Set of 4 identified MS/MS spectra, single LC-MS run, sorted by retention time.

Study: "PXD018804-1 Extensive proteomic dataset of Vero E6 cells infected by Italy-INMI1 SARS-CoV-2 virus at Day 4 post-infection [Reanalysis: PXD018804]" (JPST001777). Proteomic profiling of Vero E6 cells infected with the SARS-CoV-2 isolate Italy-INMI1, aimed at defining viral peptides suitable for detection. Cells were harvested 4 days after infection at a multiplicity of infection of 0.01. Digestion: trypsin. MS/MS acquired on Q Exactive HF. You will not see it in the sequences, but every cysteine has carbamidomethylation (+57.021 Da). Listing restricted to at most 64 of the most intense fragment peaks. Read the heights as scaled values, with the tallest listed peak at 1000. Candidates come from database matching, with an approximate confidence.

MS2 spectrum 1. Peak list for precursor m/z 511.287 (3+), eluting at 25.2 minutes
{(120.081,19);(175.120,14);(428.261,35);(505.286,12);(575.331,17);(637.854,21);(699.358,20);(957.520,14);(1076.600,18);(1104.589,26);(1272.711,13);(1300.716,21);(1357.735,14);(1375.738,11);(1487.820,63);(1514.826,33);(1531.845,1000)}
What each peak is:
y1 +R: 175.120
y4 +PVG: 428.261
y5 +F: 575.331
y12^2: 637.854
b9: 957.520
b10 +F: 1104.589
b12 +PV: 1300.716
b13 +G: 1357.735
b7-NH3: 699.358
a10: 1076.600
a12: 1272.711
p-H2O^3: 505.286
p: 1531.845
imm F: 120.081
Best hit: TRSSRAGLQFPVGR - high, 90%
Monoisotopic mass: 1530.8379 Da

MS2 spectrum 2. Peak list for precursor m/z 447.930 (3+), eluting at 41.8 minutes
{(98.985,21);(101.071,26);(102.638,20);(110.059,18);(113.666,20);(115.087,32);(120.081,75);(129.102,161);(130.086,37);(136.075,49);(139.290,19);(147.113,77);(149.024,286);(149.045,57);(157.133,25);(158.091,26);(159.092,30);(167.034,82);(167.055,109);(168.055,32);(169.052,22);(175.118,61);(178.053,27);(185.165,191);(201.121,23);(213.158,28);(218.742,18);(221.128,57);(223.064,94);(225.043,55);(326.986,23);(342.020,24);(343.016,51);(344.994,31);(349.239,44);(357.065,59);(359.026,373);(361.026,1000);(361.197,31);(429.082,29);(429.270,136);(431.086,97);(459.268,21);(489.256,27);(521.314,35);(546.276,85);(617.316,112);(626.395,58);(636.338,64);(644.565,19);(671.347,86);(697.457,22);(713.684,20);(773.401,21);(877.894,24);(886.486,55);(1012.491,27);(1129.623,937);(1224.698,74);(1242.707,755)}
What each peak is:
y1 +R: 175.118
y2 +W: 361.197
y3 +Q: 489.256
y4 +G: 546.276
y5 +A: 617.316
y7 +GV: 773.401
y8 +L: 886.486
y10 +SR: 1129.623
y11 +L: 1242.707
b2 +VL: 213.158
b6: 626.395
y1-NH3: 158.091
y11-H2O: 1224.698
a2: 185.165
int(LS): 201.121
imm Q: 101.071
imm W: 159.092
Best hit: VLSRLGVAGQWR - very high, 99%
Monoisotopic mass: 1340.7677 Da

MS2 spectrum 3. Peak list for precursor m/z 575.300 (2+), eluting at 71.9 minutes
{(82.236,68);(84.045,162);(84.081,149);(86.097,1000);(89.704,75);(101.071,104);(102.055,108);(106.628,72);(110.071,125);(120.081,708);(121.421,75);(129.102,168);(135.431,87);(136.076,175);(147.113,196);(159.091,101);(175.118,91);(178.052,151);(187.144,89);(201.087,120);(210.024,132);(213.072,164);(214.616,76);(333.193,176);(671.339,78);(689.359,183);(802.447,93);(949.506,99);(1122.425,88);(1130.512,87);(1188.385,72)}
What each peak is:
y1 +K: 147.113
y2 +W: 333.193
y5 +QEV: 689.359
y6 +L: 802.447
b2 +EA: 201.087
y1-H2O: 129.102
a1: 102.055
imm E-H2O: 84.045
imm K-NH3: 84.081
imm L/I: 86.097
imm Q: 101.071
imm F: 120.081
imm W: 159.091
Best hit: EAFLQEVWK - high, 90%
Monoisotopic mass: 1148.5866 Da

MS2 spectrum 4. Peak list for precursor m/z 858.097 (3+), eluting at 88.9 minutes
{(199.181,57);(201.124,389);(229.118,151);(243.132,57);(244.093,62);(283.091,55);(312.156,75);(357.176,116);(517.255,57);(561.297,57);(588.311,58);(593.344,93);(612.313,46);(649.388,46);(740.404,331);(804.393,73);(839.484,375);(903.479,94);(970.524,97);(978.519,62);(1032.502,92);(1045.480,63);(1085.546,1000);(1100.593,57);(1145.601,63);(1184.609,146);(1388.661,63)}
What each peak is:
y5: 593.344
y6 +F: 740.404
y7 +V: 839.484
y8 +M: 970.524
y9 +D: 1085.546
y10 +V: 1184.609
b2 +DI: 229.118
b3 +Q: 357.176
b10: 1145.601
b12 +QD: 1388.661
a2: 201.124
int(QD): 244.093
Best hit: DIQDLKFGVEQDVDMVFASFIR - high, 90%
Monoisotopic mass: 2571.2679 Da